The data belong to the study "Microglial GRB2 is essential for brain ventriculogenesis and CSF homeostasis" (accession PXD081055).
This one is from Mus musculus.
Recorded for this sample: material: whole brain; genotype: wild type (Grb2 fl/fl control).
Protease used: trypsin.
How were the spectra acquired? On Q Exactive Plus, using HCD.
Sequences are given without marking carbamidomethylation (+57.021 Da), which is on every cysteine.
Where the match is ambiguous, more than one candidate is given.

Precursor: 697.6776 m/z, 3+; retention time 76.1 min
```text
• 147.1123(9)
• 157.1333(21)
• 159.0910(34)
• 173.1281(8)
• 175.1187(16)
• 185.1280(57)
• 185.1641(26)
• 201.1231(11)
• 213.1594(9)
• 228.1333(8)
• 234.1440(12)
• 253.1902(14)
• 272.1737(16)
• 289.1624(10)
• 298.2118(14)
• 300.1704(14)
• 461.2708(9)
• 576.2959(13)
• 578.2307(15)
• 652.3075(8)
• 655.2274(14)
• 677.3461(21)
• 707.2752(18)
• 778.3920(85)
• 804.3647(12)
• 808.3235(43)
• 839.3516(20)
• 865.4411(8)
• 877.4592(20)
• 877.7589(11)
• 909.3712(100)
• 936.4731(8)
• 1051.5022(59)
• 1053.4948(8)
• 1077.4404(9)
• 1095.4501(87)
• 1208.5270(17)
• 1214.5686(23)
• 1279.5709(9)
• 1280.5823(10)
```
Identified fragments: {"147.1123": "y1 +K", "234.1440": "y2 +S", "461.2708": "y4 +NL", "576.2959": "y5 +D", "677.3461": "y6 +T", "778.3920": "y7 +T", "877.4592": "y8 +V", "213.1594": "b2 +LV", "865.4411": "b8", "936.4731": "b9 +A", "1051.5022": "b10 +D", "1214.5686": "b11 +Y", "185.1641": "a2"}
Proposed peptides:
- LVAIHDSEADYVTTDNLSK: very high
Calculated monoisotopic mass: 2090.0168 Da
Bonds covered: 11 of 18
Taxon: Mus musculus
Observed mass: 2090.011 Da
Peptide ends: one end was not made by the enzyme